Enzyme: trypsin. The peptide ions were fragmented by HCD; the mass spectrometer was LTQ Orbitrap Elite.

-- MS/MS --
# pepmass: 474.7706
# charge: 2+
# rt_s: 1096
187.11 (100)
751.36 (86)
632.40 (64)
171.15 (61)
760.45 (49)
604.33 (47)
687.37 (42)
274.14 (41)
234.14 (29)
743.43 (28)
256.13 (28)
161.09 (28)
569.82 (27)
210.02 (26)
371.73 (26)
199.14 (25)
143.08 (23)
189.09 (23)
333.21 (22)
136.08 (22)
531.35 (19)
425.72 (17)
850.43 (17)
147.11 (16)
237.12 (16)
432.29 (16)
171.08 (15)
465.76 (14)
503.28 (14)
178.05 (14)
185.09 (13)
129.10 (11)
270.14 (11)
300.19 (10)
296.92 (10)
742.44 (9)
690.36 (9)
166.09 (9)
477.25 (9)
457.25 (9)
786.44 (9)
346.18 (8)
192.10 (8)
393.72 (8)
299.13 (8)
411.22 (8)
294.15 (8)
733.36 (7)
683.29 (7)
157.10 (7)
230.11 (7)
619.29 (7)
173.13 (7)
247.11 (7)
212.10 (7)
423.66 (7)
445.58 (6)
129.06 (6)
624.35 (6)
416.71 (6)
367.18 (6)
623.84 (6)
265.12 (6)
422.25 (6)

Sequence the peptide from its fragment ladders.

Precursor (2+) at m/z 474.7706: neutral mass 947.527 Da.

The y ions, taken from the C-terminus, build up from water plus a proton (19.018):
y1 147.11: +128.09 = K
y2 234.14: +87.03 = S
y3 333.21: +99.07 = V
y5 531.35: +198.14 = tentatively V + V
y6 632.40: +101.05 = T
y7 760.45: +128.05 = Q
MH+ minus the last y ion: 188.08 = possibly S + T (order not shown)

These singly charged ions give only part of the sequence: (188.08 Da)QT(198.14 Da)VSK.

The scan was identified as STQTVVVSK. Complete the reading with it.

The gap of 188.08 is ST, calculated 188.080.
The gap of 198.14 is VV, calculated 198.137.
Its calculated mass is 947.529 Da, and the precursor gives 947.527.

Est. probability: 99%
Interpreted peaks:
129.10 → y1-H2O
147.11 → y1
161.09 → a2
171.08 → b2-H2O
189.09 → b2
234.14 → y2
299.13 → b3-H2O
300.19 → internal TVV
333.21 → y3
371.73 → y7-H2O++
422.25 → y8-H2O++
465.76 → prec-H2O++
531.35 → y5
632.40 → y6
742.44 → y7-H2O
743.43 → y7-NH3
760.45 → y7